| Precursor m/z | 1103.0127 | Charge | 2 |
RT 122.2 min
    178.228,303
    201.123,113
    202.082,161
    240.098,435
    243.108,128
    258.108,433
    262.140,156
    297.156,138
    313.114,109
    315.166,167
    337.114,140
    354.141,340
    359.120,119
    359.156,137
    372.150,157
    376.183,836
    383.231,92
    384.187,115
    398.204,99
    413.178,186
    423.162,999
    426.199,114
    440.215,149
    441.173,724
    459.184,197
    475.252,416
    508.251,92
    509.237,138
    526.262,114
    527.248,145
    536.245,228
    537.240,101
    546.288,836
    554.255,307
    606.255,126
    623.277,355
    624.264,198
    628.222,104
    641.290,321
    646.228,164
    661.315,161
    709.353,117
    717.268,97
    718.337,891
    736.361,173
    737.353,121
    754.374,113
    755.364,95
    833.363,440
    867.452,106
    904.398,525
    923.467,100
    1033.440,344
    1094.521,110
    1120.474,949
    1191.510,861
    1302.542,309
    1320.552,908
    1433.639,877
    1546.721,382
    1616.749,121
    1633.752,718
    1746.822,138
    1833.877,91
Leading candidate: EQNSLSLLEASEADGDAVNDK
Confidence: 0.99
Not ruled out: none
PTMs: none
Formula: C89H145N25O40
Theoretical neutral mass: 2204.0081 Da
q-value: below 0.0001
Protein match: Splicing factor, arginine/serine-rich 18 (Pnisr, B2RUA1)
Protein's organism: Mus musculus
Neutral mass: 2204.011 Da
Peak labels:
262.140  y2
376.183  y3
475.252  y4
546.288  y5
661.315  y6
718.337  y7
833.363  y8
904.398  y9
1033.440  y10
1120.474  y11
1191.510  y12
1320.552  y13
1433.639  y14
1546.721  y15
1633.752  y16
1833.877  y18
258.108  b2
372.150  b3
459.184  b4
359.156  y3-NH3
1302.542  y13-H2O
240.098  b2-H2O
354.141  b3-H2O
441.173  b4-H2O
554.255  b5-H2O
641.290  b6-H2O
754.374  b7-H2O
755.364  b7-NH3
867.452  b8-H2O
201.123  internal-SL
202.082  internal-NS
243.108  internal-QN
297.156  internal-NSL-H2O
315.166  internal-NSL
359.120  internal-ADGD

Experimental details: In terms of species, the sample is from Mus musculus. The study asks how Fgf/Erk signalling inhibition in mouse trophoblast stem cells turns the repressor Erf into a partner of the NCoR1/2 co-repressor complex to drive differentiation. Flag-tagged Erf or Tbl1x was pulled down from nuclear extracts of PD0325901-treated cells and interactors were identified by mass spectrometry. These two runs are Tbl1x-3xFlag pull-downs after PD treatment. Sample conditions: strain: TSGFP trophoblast stem cell line; material: trophoblast stem cells; genotype: Tbl1x-3xFlag overexpression; treatment: PD0325901; dose: 3 µM; extract: anti-FLAG co-immunoprecipitation of nuclear extract, on-bead digest; method: Orbitrap Fusion Lumos. Proteolysis: trypsin. Frag. method: HCD.